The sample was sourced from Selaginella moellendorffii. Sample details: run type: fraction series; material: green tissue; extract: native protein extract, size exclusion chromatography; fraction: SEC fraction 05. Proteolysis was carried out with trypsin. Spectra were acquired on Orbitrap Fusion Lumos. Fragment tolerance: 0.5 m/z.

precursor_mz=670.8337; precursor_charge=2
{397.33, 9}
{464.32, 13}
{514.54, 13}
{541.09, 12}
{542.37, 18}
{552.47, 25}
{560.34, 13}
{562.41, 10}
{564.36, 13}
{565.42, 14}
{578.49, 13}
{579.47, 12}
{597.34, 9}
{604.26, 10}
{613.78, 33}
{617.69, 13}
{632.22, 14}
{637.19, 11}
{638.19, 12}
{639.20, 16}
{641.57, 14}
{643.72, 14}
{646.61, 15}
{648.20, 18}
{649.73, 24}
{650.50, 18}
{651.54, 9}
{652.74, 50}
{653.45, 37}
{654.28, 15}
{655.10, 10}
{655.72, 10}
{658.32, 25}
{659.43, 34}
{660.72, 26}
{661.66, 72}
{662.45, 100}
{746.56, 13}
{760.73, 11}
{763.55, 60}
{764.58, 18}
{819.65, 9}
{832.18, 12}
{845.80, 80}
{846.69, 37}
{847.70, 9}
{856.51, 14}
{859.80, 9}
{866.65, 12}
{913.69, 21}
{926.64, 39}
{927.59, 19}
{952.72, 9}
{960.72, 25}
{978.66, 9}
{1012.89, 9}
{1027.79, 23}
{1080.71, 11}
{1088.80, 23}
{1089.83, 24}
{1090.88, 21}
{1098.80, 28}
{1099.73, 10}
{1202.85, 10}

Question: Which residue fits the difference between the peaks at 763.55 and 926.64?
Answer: Measured gap 163.09 versus residue mass 163.06: a match to tyrosine (Y).

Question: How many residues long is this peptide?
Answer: Residue count: 12.

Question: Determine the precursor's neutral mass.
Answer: Taking the proton mass 1.00728 off the m/z and then multiplying by 2 gives 1339.653 Da.

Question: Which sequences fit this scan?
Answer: ELATYGELTESK, high, 99%

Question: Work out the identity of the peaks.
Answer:
763.55 y7+
926.64 y8+
1027.79 y9+
514.54 y9++
1098.80 y10+
578.49 b5+
978.66 b9+
1080.71 y10-H2O+
397.33 b4-H2O+
960.72 b9-H2O+
746.56 b7-H2O+ or y7-NH3+
661.66 p-H2O++
927.59 y8+ isotope
1099.73 y10+ isotope

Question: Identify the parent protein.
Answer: Dynamin GTPase (SELMODRAFT_437242, D8QPL2), residues 332 to 343 (not unique: other genes encoding it, 1).

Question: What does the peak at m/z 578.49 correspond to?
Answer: m/z 578.49 is labelled b5+, which refers to the first 5 residues (ELATY), charge 1+.

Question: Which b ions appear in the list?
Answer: b5 and b9.

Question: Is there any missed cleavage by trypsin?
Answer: No.